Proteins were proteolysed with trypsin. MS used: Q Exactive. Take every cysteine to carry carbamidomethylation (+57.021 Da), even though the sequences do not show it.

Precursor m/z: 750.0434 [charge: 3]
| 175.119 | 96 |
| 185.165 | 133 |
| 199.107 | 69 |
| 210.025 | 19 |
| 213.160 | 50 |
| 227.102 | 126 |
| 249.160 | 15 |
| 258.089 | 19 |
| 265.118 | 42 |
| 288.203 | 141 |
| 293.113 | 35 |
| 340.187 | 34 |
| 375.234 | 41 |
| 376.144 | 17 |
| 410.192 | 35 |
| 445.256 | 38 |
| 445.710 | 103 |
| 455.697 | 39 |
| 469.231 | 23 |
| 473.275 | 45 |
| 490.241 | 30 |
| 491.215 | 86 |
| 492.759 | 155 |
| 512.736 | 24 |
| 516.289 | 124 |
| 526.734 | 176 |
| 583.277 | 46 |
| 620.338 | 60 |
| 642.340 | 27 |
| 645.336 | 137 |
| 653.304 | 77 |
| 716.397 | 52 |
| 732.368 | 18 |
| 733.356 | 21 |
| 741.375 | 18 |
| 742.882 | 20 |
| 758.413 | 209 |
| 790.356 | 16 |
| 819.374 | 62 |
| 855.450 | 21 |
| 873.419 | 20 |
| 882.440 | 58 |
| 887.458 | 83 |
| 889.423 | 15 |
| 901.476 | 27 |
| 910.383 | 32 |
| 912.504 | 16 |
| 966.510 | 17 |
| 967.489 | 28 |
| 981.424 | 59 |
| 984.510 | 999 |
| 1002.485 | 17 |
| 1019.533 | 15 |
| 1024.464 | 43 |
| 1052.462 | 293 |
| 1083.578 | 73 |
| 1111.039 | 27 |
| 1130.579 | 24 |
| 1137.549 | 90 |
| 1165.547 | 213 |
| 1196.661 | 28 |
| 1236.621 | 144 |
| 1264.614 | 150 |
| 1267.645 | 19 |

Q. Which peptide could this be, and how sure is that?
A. RFGEYPCAALVPEIEAGNVR - 99%

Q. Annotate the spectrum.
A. y9 at 984.510, b9 at 1052.462, b10 at 1165.547, y7 at 758.413, b9^2 at 526.734, y9^2 at 492.759, b11 at 1264.614, a11 at 1236.621, y6 at 645.336, int. LV-CO at 185.165, int. PE at 227.102, y5 at 516.289, y1 at 175.119, a10 at 1137.549, b8^2 at 491.215, y8 at 887.458, b5 at 653.304, y10 at 1083.578, int. PE-CO at 199.107, b8 at 981.424, int. LV at 213.160, b10^2 at 583.277, a9 at 1024.464, int. EY-CO at 265.118, b7^2 at 455.697, y4 at 445.256, int. EY at 293.113, int. PEI at 340.187, b7 at 910.383, b4 at 490.241, y11 at 1196.661, y9-NH3 at 967.489, int. PEIE at 469.231, int. PC at 258.089

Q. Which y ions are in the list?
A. y1, y4, y5, y6, y7, y8, y9, y10 and y11.

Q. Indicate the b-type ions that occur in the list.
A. b4, b5, b7, b8, b9, b10 and b11.

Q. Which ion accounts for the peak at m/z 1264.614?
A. The signal at m/z 1264.614 is annotated b11: the first 11 residues (RFGEYPCAALV), charge 1+.